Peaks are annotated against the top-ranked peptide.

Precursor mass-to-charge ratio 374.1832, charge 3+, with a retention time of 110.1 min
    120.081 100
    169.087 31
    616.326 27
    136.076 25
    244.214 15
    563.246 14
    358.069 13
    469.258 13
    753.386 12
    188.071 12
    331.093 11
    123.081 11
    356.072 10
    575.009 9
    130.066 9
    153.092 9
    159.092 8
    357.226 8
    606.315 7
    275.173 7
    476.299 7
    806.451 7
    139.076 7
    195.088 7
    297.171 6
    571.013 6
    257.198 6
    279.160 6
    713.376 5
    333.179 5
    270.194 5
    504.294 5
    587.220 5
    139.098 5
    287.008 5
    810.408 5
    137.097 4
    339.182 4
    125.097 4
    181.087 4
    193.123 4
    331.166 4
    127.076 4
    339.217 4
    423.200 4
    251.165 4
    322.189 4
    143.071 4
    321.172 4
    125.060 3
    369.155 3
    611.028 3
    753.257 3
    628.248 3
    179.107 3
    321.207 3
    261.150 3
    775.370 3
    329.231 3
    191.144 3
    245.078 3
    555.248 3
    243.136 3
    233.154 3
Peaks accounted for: 322.189 y2 +RF, 469.258 y3 +F, 616.326 y4 +F, 753.386 y5 +H, 810.408 y6 +G, 120.081 immonium F, 136.076 immonium Y
Interpretation: FYGHFFRF 0.99
Calculated mass: 1119.5290 Da; Mass error: -1.1 ppm; Cleavages seen: 5 of 7; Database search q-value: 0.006; Organism: Homo sapiens; Order not fixed by the main ion series: F1-Y2, R7-F8

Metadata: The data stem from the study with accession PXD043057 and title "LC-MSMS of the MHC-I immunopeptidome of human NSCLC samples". Species sampled: Homo sapiens. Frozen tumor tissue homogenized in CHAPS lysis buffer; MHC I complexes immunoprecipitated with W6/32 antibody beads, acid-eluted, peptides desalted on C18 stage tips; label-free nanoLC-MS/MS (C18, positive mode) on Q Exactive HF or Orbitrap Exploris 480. The sample: material: lung tumor tissue; clinical group: non-small cell lung carcinoma; extract: MHC class I immunoprecipitation (W6/32), eluted peptides. Keep in mind that nobody digested this sample with a protease before measuring it.